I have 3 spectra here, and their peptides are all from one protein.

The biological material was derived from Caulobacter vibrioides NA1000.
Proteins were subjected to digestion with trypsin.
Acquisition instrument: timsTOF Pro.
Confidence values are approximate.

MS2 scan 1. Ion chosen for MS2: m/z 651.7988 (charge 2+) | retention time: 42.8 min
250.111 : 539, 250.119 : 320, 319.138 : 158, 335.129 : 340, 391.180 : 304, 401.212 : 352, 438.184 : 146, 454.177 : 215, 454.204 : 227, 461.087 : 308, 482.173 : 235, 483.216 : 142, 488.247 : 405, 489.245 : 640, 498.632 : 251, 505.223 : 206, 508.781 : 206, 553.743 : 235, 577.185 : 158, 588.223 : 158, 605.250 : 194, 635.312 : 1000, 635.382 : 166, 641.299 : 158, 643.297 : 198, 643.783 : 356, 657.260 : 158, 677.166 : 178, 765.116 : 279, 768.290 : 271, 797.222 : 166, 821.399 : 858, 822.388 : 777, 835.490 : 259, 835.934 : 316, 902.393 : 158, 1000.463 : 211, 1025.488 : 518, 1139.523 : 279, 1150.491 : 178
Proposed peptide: YNGFWFSPER, 99%
Fragment ions:
401.212,y3
488.247,y4
635.312,y5
821.399,y6
1025.488,y8
1139.523,y9
335.129,b3
902.393,b7
250.119,a2
643.297,precursor-NH3++
319.138,NGF internal
505.223,NGFW internal

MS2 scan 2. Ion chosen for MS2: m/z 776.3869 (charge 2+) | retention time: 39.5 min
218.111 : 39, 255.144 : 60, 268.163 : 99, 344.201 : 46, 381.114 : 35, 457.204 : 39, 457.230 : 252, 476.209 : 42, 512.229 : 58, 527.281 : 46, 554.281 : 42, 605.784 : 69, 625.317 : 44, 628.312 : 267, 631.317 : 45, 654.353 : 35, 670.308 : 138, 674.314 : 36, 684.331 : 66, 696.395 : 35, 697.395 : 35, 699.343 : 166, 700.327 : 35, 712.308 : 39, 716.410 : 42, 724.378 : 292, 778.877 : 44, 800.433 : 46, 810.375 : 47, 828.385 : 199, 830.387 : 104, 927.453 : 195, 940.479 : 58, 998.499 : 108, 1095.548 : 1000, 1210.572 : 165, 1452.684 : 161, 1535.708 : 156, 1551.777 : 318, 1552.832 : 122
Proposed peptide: VLEDPAVEAPEFVH, 99%
Fragment ions:
255.144,y2
628.312,y5
699.343,y6
828.385,y7
927.453,y8
998.499,y9
1095.548,y10
1210.572,y11
605.784,y11++
670.308,y12++
1452.684,y13
457.230,b4
554.281,b5
625.317,b6
724.378,b7
810.375,y7-H2O
268.163,PAV internal

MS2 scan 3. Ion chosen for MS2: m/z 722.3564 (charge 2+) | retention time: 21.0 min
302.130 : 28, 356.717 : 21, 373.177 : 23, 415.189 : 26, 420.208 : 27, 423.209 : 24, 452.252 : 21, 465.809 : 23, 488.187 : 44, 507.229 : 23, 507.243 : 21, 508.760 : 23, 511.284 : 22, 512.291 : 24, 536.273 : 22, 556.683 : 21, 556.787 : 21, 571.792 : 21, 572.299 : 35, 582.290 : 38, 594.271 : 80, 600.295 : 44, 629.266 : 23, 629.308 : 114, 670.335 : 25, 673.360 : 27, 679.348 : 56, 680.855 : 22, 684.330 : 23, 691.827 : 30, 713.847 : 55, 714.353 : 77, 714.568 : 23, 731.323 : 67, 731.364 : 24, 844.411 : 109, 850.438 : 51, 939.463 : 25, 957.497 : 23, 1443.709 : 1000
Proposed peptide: SVDANLLHSSSEGK, 99%
Fragment ions:
420.208,y4
507.243,y5
594.271,y6
731.323,y7
844.411,y8
957.497,y9
536.273,y10++
571.792,y11++
629.308,y12++
302.130,b3
600.295,b6
850.438,b8
582.290,b6-H2O
572.299,a6
713.847,precursor-NH3++
1443.709,precursor
714.353,precursor-NH3++ isotope

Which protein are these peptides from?
Argininosuccinate synthase (argG, B8GXL9).

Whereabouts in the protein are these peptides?
SVDANLLHSSSEGK (183-196), VLEDPAVEAPEFVH (197-210), YNGFWFSPER (320-329).

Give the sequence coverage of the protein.
Together they cover 38 out of 408 residues (9%).